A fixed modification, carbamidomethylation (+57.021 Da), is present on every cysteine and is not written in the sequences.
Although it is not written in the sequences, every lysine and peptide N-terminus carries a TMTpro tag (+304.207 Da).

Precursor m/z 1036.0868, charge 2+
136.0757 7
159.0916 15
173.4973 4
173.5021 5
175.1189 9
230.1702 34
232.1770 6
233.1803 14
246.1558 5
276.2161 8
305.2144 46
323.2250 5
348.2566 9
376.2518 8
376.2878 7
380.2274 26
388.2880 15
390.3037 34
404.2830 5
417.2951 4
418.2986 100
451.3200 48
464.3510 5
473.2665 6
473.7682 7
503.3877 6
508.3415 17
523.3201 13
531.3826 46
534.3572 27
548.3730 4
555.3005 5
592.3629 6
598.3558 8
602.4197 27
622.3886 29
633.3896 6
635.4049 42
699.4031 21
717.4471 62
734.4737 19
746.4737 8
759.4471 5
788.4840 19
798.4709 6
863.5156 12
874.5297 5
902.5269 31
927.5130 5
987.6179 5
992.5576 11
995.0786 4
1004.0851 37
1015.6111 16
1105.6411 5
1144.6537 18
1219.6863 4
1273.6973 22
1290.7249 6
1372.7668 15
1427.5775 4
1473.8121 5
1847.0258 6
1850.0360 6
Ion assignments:
- y1+, 451.3200
- y2+, 598.3558
- y3+, 699.4031
- y4+, 798.4709
- y5+, 927.5130
- b1+, 418.2986
- b2+, 531.3826
- b3+, 602.4197
- b4+, 717.4471
- b5+, 788.4840
- b6+, 902.5269
- b7+, 1015.6111
- b8+, 1144.6537
- b9+, 1273.6973
- b10+, 1372.7668
- b11+, 1473.8121
- y2-CH4SO+, 534.3572
- y3-CH4SO+, 635.4049
- y4-CH4SO+, 734.4737
- y5-CH4SO+, 863.5156
- y6-CH4SO+, 992.5576
- y7-CH4SO+, 1105.6411
- y8-CH4SO+, 1219.6863
- y9-CH4SO+, 1290.7249
- a1+, 390.3037
- a2+, 503.3877
- a6+, 874.5297
- a7+, 987.6179
- precursor-CH4SO++, 1004.0851
- intact tag, 305.2144
ID: LLADANLEEVTM(+15.99)K (99%)
Modified residues: oxidation on M12; Chemical formula: C78[13C]14H157N17[15N]4O29S; Precursor mass error: +3.0 ppm; Share of listed intensity explained: 69%; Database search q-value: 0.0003; Organism: Rattus norvegicus; Observed mass: 2070.159 Da; Order not shown by the fragments: none

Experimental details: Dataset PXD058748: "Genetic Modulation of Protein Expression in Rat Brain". The material is from Rattus norvegicus. Experimental condition: material: whole brain. The proteins underwent trypsin digestion. Instrument = Orbitrap Fusion; fragmentation = HCD.